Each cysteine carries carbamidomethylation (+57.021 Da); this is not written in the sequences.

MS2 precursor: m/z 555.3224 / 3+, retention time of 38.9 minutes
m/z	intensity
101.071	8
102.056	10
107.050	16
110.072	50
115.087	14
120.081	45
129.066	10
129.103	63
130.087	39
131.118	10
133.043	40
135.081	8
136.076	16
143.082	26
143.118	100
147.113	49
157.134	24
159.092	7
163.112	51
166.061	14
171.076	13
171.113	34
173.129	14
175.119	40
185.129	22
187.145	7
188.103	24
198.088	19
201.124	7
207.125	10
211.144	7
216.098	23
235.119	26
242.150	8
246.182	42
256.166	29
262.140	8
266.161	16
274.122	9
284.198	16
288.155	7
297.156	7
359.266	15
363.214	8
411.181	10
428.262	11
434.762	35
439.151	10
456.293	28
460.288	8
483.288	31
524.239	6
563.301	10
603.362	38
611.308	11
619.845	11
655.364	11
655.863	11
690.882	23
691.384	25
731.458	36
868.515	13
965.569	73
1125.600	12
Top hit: GLIAALCPHKFPALR (99%)
Modifications: only the fixed ones | Elemental formula: C77H126N22O17S | Source protein: Monocyte differentiation antigen CD14 (CD14, Q9TTT3) | Order taken from the database: G1-L2, P12-L14
Fragment annotation:
mz,ion
110.072,immonium H
115.087,internal AA-CO
120.081,immonium F
133.043,immonium C(cam)
143.082,internal AA
143.118,a2
157.134,internal IA-CO
171.113,b2
175.119,y1
185.129,internal IA
207.125,internal PH-CO
235.119,internal PH
256.166,internal IAA
266.161,internal HK
274.122,internal LC
284.198,b3
363.214,internal PHK
434.762,y7^2
456.293,y4
483.288,y8^2
563.301,y9^2
603.362,y5
619.845,y10^2
655.364,y11^2
655.863,y11^2 M+1
690.882,y12^2
691.384,y12^2 M+1
731.458,y6
868.515,y7
965.569,y8
1125.600,y9

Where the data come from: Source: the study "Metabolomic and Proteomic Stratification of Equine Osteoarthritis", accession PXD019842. The sample was prepared from Equus caballus. Recorded for this sample: material: synovial fluid; extract: native (no depletion). The digesting enzyme was trypsin. Spectrometer: Q Exactive.